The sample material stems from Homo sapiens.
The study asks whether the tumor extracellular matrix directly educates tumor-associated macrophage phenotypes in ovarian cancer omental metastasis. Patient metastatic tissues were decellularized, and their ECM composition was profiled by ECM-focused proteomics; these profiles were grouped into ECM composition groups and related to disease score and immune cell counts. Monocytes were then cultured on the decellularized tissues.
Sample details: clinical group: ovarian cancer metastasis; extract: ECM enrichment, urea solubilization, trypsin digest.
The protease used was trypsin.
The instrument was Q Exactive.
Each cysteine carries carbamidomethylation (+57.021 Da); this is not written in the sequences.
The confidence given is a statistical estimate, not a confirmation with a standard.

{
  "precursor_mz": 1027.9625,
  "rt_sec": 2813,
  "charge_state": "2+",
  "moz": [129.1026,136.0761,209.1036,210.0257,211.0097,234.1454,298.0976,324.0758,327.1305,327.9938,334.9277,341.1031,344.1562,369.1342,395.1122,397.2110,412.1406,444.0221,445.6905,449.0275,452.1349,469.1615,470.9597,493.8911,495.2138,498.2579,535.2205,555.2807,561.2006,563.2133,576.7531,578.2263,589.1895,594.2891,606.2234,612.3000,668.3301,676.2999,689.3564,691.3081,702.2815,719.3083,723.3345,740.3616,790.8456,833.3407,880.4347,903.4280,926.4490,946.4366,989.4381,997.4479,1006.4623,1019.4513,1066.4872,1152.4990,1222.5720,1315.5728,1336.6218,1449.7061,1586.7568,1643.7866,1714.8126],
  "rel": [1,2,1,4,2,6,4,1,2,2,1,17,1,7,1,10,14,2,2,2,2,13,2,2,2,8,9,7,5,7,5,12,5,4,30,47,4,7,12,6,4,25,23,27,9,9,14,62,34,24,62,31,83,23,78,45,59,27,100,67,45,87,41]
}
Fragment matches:
y2 234.1454
y3 397.2110
y4 498.2579
y5 555.2807
y6 612.3000
y7 740.3616
y8 903.4280
y9 1066.4872
y11 1222.5720
y12 1336.6218
y13 1449.7061
y14 1586.7568
y15 1643.7866
y16 1714.8126
y17^2 926.4490
b2 341.1031
b3 412.1406
b4 469.1615
b5 606.2234
b6 719.3083
b7 833.3407
b9 989.4381
b9^2 495.2138
b10 1152.4990
b10^2 576.7531
b11 1315.5728
y1-H2O 129.1026
y6-H2O 594.2891
y7-NH3 723.3345
a5 578.2263
a6 691.3081
precursor-NH3^2 1019.4513
HA internal 209.1036
QGGT internal 344.1562
Imm-Y 136.0761
Peptide: [Carbamyl]-CHAGHLNGVYYQGGTYSK [fairly high]
Modified residues: carbamylation on the N-terminus | Molecular formula: C89H127N27O28S | Error: +1.9 ppm | Share of listed intensity explained: 80% | Bonds covered: 15 of 17 | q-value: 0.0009 | Order not shown by the fragments: G8-V9, S17-K18